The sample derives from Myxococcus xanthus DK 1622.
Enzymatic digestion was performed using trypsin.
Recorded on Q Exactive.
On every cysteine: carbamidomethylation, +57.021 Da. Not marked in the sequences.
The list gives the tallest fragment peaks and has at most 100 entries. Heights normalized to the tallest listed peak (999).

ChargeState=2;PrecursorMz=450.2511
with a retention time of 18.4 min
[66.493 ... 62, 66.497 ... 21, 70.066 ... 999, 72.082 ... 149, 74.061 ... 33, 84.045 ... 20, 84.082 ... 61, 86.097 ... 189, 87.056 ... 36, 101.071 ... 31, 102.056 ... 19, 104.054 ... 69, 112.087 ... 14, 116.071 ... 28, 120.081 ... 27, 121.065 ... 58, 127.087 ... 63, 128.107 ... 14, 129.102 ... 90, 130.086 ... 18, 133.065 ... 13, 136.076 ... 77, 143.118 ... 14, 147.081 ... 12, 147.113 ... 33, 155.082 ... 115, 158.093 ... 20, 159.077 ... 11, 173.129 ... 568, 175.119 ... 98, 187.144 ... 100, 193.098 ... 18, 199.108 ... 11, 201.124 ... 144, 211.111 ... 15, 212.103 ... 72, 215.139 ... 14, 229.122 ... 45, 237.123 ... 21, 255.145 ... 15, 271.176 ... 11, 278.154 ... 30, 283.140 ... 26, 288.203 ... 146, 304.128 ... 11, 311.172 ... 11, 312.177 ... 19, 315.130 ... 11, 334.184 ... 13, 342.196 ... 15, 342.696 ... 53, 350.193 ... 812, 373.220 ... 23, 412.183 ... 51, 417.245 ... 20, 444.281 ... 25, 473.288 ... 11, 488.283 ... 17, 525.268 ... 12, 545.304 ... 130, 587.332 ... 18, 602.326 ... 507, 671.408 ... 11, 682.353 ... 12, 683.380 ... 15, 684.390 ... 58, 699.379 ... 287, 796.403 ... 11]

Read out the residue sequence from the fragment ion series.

The uncharged mass of the precursor at m/z 450.2511 (2+) is 898.488 Da.

y ions read from the C-terminal end; the starting point is water plus a proton (19.018):
y1 175.119: +156.101 = R
y2 288.203: +113.084 = L/I
y3 417.245: +129.042 = E
y4 488.283: +71.038 = A
y5 545.304: +57.021 = G
y6 602.326: +57.022 = G
y7 699.379: +97.053 = P
Taking the last y ion from MH+ leaves 200.12 = a gap, perhaps L/I + S, or T + V

These singly charged ions give only part of the sequence: [200.12 Da]PGGAELR. L is written for L/I.

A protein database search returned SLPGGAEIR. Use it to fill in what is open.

200.12: SL, 200.116 by calculation
The whole peptide comes to 898.487 Da, against 898.488 measured.

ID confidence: firm, 99%
Fragment annotation:
y(1)	175.12
y(2)	288.20
y(3)	417.25
y(4)	488.28
y(5)	545.30
y(6)	602.33
y(7)	699.38
y(7)(2+)	350.19
b(2)	201.12
y(1)-NH3	158.09
y(2)-NH3	271.18
y(7)-NH3	682.35
a(2)	173.13
internal PG-CO	127.09
internal PG	155.08
internal PGG	212.10
internal PGGA	283.14
internal GGAE	315.13
internal PGGAE	412.18
internal PGGAEI	525.27
immonium P	70.07
immonium E-H2O	84.05
immonium L/I	86.10
immonium E	102.06
immonium R-NH3	112.09